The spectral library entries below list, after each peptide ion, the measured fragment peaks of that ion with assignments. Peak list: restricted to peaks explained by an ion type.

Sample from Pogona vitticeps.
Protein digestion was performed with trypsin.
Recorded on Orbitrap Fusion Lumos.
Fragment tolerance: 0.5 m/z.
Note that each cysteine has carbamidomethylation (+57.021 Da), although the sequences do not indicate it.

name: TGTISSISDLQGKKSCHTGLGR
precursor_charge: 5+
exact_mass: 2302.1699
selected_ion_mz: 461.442
productMz: [175.34,355.38,402.42,442.40,444.29,503.41,508.43,519.92,529.32,543.50,549.02,600.80,640.37,656.14,665.08,721.57,783.42,800.41,822.68,887.45,1015.50]
rel: [37,44,93,48,92,149,94,193,96,111,999,177,61,176,114,96,50,37,121,83,42]
annotation: ["y(1)","b(4)-H2O","y(4)","b(5)-H2O","y(8)++","y(5)","y(9)++","y(14)+++","b(6)-H2O","b(11)-H2O++","y(15)+++","y(11)++","y(6)","y(12)-H2O++","y(12)++","y(13)++","y(7)-NH3","y(7)","y(15)++","y(8)","y(9)"]
Certainty: 99%

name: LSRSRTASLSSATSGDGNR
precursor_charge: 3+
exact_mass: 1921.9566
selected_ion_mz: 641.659
productMz: [175.17,346.23,518.41,573.90,605.41,609.71,635.84,660.07,703.44,706.36,740.59,744.42,777.31,789.63,842.55,864.43,874.84,951.51,1042.62]
rel: [52,310,65,77,134,190,665,89,80,146,64,91,80,999,69,94,85,128,52]
annotation: ["y(1)","y(3)","y(5)","b(11)++","y(6)","b(12)++","precursor-H2O+++","b(13)++","b(14)++","y(7)","y(15)++","a(7)","y(8)","b(16)++","b(8)-NH3","y(9)","b(18)++","y(10)","b(10)-NH3"]
Certainty: 99%